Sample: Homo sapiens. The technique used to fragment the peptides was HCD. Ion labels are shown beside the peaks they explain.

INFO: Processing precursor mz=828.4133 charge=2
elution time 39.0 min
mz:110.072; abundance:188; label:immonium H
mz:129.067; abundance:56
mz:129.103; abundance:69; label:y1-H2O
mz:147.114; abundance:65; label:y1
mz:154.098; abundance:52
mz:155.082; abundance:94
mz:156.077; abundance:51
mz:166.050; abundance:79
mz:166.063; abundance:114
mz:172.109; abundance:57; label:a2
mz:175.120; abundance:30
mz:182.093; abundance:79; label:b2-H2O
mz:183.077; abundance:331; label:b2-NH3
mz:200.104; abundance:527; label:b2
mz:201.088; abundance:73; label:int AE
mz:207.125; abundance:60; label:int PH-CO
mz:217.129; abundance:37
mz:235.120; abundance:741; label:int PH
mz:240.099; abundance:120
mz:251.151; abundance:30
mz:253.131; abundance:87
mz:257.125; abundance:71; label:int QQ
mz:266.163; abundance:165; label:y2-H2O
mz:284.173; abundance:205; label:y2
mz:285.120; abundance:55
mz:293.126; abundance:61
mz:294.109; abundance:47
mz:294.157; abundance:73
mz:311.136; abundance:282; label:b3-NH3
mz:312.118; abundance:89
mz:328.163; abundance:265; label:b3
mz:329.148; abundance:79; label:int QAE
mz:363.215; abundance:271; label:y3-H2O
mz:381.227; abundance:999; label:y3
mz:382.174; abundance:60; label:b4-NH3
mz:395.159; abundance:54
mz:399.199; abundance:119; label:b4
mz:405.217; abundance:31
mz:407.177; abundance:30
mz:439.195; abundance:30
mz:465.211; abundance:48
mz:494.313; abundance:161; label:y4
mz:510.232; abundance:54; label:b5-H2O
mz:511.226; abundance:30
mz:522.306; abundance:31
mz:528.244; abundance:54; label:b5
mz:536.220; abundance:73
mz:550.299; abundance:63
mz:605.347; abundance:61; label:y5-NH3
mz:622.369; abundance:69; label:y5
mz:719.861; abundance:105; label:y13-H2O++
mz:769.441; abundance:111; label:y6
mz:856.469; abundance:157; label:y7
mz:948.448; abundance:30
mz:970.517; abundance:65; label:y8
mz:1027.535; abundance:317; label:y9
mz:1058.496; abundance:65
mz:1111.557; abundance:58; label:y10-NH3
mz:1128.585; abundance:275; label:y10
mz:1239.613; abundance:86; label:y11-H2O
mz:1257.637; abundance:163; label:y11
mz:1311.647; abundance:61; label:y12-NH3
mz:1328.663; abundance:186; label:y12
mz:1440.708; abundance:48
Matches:
  AQQAETGNSFQLPHK (very high)
PTMs: none; Mass error: +3.4 ppm; Observed mass: 1654.812 Da; Stretches of unproven order: A1-Q2